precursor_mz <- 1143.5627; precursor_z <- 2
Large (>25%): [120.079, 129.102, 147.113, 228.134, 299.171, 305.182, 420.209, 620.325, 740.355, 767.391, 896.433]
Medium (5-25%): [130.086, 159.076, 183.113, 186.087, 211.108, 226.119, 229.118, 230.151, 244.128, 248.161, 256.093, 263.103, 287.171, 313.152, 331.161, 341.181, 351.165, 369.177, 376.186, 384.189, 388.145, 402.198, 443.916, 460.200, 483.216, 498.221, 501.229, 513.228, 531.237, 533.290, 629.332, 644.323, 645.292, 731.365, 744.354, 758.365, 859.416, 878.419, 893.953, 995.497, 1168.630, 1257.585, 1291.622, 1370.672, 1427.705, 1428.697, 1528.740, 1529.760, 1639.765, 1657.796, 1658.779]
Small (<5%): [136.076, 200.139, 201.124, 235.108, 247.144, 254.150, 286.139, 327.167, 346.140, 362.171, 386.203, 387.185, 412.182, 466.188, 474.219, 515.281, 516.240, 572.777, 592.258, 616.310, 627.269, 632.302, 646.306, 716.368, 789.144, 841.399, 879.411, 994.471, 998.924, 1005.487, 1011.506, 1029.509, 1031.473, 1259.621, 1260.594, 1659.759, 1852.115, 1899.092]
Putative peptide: LNASDKETGLDFVEFSLDGTK (99%)
Formula: C100H156N24O37; Theoretical neutral mass: 2285.1063 Da; Error: +2.0 ppm; Matched intensity: 82%; Cleavages seen: 19 of 20; Order taken from the database: L1-N2
Assignments: y1-H2O at 129.102, y3 at 305.182, b2 at 228.134, y6 at 620.325, y7 at 767.391, y8 at 896.433, y4 at 420.209, imm(F) at 120.079, y1 at 147.113, b3 at 299.171, b7-H2O at 740.355, b7 at 758.365, y5 at 533.290, y13 isotope at 1428.697, y2 at 248.161, y14 at 1528.740, y1-NH3 at 130.086, y9 at 995.497, internal-DK at 244.128, y13 at 1427.705, internal-NA at 186.087, internal-SL-H2O at 183.113, y11 at 1257.585, internal-SDK at 331.161, b2-NH3 at 211.108, internal-SDK-H2O at 313.152, y4-H2O at 402.198, y15 at 1657.796, internal-LD at 229.118, y2-H2O at 230.151, y15-H2O at 1639.765, y8-H2O at 878.419, b6 at 629.332, internal-LDF at 376.186, b12 at 1291.622, b4-NH3 at 369.177, y3-H2O at 287.171, b5 at 501.229, y12 at 1370.672, b8 at 859.416, b5-H2O at 483.216, internal-AS at 159.076, internal-NASD at 388.145, internal-DF at 263.103, internal-SDKE at 460.200, internal-GLD at 286.139, internal-FS at 235.108, internal-TGLD at 387.185, a2 at 200.139, y18^2+ at 994.471, b8-H2O at 841.399, y8-NH3 at 879.411, internal-SL at 201.124, b10-H2O at 1011.506, b10 at 1029.509, b4 at 386.203, b12^2+ at 646.306, internal-DFV at 362.171, b11^2+ at 572.777, internal-FV at 247.144, internal-DKET at 474.219, y5-H2O at 515.281

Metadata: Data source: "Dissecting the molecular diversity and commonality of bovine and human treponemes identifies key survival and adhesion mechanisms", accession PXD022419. Experimental condition: material: cell pellet. Cleaved with trypsin. Which instrument? Q Exactive.